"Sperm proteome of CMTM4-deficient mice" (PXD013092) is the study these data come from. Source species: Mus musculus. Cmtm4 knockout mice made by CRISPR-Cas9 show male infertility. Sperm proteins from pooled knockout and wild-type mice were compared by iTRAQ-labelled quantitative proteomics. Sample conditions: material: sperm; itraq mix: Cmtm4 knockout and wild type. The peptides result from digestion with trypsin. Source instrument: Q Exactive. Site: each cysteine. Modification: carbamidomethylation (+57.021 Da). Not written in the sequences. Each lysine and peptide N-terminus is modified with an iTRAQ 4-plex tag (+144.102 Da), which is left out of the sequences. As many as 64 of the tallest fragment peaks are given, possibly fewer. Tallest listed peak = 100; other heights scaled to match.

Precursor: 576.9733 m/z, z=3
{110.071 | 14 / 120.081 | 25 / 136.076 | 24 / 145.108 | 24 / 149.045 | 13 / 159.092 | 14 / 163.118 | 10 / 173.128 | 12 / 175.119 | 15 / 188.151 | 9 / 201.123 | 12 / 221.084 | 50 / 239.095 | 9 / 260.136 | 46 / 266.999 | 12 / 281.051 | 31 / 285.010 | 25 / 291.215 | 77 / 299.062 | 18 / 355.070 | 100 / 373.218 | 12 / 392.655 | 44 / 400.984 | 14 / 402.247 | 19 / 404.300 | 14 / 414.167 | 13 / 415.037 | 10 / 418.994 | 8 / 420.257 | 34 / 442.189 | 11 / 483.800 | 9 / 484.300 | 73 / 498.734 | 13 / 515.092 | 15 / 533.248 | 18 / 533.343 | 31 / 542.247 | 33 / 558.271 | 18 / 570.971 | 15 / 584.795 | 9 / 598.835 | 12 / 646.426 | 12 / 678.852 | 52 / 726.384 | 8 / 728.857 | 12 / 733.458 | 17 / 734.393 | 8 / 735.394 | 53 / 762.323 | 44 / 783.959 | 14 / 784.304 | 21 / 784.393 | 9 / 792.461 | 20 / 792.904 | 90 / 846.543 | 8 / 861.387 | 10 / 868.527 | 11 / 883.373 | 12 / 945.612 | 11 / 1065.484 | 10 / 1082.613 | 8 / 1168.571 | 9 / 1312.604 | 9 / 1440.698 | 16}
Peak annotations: 291.22 -> y1+ | 420.26 -> y2+ | 533.34 -> y3+ | 646.43 -> y4+ | 733.46 -> y5+ | 846.54 -> y6+ | 945.61 -> y7+ | 1082.61 -> y8+ | 598.84 -> y9++ | 678.85 -> y10++ | 735.39 -> y11++ | 260.14 -> b1+ | 373.22 -> b2+ | 533.25 -> b3+ | 784.30 -> b5+ | 883.37 -> b6+ | 402.25 -> y2-H2O+ | 726.38 -> y11-H2O++ | 1065.48 -> b8-H2O+ | 570.97 -> precursor-H2O+++ | 145.11 -> tag ion
Top candidate: DICNDVLSLLEK with a sodium ion in place of a proton (+21.982 Da) (unlocalised) (prob. 90%)
From protein: 14-3-3 protein zeta/delta (Ywhaz, P63101); Species: Mus musculus